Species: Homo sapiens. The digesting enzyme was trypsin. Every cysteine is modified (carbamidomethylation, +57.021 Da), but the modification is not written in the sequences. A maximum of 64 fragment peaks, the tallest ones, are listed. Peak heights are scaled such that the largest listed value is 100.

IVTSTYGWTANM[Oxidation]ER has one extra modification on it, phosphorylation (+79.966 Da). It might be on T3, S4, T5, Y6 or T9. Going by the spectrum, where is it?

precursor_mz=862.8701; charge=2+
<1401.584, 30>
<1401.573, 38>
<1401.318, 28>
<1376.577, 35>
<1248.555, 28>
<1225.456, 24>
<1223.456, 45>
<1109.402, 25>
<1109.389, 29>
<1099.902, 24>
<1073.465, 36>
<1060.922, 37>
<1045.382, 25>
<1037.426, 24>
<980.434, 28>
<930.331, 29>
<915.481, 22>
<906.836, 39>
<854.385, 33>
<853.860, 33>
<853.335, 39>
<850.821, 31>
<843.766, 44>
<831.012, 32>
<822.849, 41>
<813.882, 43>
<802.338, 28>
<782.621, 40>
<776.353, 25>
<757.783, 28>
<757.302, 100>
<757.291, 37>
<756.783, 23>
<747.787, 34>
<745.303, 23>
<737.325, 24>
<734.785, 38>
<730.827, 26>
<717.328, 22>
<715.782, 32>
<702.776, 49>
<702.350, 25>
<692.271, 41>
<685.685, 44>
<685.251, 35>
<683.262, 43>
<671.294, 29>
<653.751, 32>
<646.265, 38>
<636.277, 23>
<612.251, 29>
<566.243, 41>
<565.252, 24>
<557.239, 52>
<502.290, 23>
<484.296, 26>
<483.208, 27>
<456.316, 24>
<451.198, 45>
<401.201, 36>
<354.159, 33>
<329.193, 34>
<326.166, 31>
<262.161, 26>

The modification is assigned to Y6: IVTSTY[Phospho]GWTANM[Oxidation]ER. Ion(s) b5 at 502.290 and y9 at 1223.456: match for Y6, no match for T5. b5 at 502.290 and y9 at 1223.456: consistent with Y6, not with S4. Ion evidence (b5 at 502.290 and y9 at 1223.456) fits Y6, not T3.

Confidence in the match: 0.98
Identified fragments: 451.198 y3 | 636.277 y5 | 737.325 y6 | 980.434 y8 | 1223.456 y9 | 502.290 b5 | 802.338 b7 | 653.751 y10-H2O++ | 747.787 y12-H2O++ | 813.882 precursor-H3PO4++ | 853.860 precursor-H2O++